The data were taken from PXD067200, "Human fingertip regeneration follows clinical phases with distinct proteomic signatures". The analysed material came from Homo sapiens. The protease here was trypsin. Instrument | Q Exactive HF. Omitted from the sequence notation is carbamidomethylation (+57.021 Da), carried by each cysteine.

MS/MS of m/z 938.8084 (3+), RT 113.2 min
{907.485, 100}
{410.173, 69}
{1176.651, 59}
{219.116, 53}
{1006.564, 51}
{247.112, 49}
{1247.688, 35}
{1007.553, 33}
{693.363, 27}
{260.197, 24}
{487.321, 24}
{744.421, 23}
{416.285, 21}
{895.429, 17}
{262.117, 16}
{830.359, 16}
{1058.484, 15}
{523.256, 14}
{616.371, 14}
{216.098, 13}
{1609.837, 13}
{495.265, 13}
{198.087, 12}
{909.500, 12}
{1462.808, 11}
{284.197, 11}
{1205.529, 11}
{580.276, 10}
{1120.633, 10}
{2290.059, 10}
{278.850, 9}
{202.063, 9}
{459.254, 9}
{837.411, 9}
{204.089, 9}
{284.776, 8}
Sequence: M(ox)VYLGLSDYFFNTAGLVYQEAGVLK (confidence 0.99)
Mods: oxidation on M1 | Calculated monoisotopic mass: 2813.3986 Da | Error: +1.7 ppm | Protein: Bactericidal permeability-increasing protein (BPI, P17213) | Protein's organism: Homo sapiens | Order taken from the database: M1-V2, S7-D8, N12-T13, G15-L16, G22-V23, L24-K25
Labelled peaks: int(NT-H2O) 198.09 | int(NT) 216.10 | a2 219.12 | b2 247.11 | y2 260.20 | int(FN) 262.12 | int(LGL) 284.20 | b3 410.17 | y4 416.29 | y5 487.32 | y9-NH3 2+ 495.27 | b4 523.26 | b5 580.28 | y6 616.37 | b6 693.36 | y7 744.42 | b8 895.43 | y8 907.49 | y9 1006.56 | b9 1058.48 | y11 1176.65 | y12 1247.69 | y14 1462.81 | y15 1609.84